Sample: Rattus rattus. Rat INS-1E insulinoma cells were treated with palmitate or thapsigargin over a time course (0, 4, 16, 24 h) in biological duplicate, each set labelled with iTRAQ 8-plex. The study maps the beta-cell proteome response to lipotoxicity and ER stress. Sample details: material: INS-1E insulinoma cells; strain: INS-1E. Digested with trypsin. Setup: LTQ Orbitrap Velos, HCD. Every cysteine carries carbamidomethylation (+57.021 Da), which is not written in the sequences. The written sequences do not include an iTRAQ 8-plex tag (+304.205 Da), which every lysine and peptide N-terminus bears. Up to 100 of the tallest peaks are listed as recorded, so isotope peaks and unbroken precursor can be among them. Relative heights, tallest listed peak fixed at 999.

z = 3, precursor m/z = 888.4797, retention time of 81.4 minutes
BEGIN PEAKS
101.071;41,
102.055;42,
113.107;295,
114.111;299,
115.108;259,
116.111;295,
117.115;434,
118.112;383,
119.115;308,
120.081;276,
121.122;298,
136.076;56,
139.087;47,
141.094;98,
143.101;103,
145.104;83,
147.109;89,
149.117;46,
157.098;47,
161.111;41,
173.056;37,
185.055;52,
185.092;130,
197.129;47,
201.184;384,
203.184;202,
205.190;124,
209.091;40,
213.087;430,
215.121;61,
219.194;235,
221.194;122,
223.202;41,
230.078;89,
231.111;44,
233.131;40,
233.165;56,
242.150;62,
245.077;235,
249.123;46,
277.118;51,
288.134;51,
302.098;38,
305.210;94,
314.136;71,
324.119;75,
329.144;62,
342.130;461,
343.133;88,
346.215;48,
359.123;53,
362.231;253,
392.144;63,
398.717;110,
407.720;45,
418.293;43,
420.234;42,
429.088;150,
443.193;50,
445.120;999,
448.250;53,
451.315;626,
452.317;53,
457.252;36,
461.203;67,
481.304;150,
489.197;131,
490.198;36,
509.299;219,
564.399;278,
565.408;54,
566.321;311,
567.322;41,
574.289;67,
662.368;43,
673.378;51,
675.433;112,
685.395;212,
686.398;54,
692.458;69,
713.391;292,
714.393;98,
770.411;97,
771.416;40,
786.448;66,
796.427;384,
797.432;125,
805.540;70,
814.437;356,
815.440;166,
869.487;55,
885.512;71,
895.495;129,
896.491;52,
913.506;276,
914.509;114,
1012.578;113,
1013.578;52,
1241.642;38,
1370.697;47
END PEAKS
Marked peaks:
m/z 451.315: y1
m/z 564.399: y2
m/z 692.458: y3
m/z 805.540: y4
m/z 362.231: b1
m/z 509.299: b2
m/z 566.321: b3
m/z 713.391: b4
m/z 814.437: b5
m/z 913.506: b6
m/z 1012.578: b7
m/z 1241.642: b10
m/z 1370.697: b11
m/z 675.433: y3-NH3
m/z 796.427: b5-H2O
m/z 895.495: b6-H2O
m/z 481.304: a2
m/z 685.395: a4
m/z 786.448: a5
m/z 885.512: a6
m/z 230.078: internal-GGD
m/z 302.098: internal-GDE
m/z 324.119: internal-DEP-H2O
m/z 329.144: internal-VGGD
m/z 342.130: internal-DEP
m/z 359.123: internal-GGDE
m/z 392.144: internal-DEF
m/z 489.197: internal-PDEF
m/z 101.071: immonium Q
m/z 102.055: immonium E
m/z 305.210: whole tag
m/z 113.107: reporter
m/z 114.111: reporter
m/z 115.108: reporter
m/z 116.111: reporter
m/z 117.115: reporter
m/z 118.112: reporter
m/z 119.115: reporter
m/z 121.122: reporter
m/z 343.133: internal-DEP isotope
m/z 452.317: y1 isotope
m/z 490.198: internal-PDEF isotope
m/z 565.408: y2 isotope
m/z 567.322: b3 isotope
m/z 686.398: a4 isotope
m/z 714.393: b4 isotope
m/z 797.432: b5-H2O isotope
m/z 815.440: b5 isotope
m/z 896.491: b6-H2O isotope
m/z 914.509: b6 isotope
m/z 1013.578: b7 isotope
Best match: GFGFTVVGGDEPDEFLQIK (very high)
Modifications: only the fixed ones; Matched intensity: 62%; Bonds covered: 13 of 18